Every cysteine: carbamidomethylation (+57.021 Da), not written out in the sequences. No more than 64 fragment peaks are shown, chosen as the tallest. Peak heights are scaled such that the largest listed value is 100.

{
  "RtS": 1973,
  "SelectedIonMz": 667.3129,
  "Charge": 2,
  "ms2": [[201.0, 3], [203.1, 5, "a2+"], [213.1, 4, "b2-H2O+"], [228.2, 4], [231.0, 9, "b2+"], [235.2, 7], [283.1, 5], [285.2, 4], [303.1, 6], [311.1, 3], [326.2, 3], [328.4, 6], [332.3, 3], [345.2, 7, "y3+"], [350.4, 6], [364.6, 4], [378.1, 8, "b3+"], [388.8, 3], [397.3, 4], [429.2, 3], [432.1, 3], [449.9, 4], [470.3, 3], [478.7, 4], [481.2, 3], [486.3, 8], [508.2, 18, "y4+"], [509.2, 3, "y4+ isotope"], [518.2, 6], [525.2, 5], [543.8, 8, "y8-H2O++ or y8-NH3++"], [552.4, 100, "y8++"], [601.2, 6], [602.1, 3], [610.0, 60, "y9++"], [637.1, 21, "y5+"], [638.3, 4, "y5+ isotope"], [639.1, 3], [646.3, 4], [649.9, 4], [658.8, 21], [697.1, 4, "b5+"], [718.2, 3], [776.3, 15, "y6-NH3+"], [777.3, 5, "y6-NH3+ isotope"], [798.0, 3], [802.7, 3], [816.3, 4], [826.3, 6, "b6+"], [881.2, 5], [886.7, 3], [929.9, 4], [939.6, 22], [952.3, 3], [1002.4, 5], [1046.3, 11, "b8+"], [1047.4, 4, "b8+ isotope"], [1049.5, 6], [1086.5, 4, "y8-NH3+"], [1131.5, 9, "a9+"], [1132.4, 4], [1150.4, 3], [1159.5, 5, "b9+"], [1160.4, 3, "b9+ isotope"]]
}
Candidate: DDFYREYGIR
Probability: 0.99
Elemental formula: C60H84N16O19; Monoisotopic mass: 1332.6099 Da; Mass error: +1.0 ppm; Share of listed intensity explained: 60%; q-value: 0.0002; Organism: Bacillus subtilis; Measured neutral mass: 1332.611 Da; Order taken from the database: Y4-R5

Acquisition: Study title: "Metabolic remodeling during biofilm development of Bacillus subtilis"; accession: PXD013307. The sample under study is from Bacillus subtilis subsp. subtilis NCIB 3610 = ATCC 6051 = DSM 10. Proteins were proteolysed with trypsin. The fragmentation method was HCD. Low-resolution MS/MS; allow 0.5 m/z on fragment masses.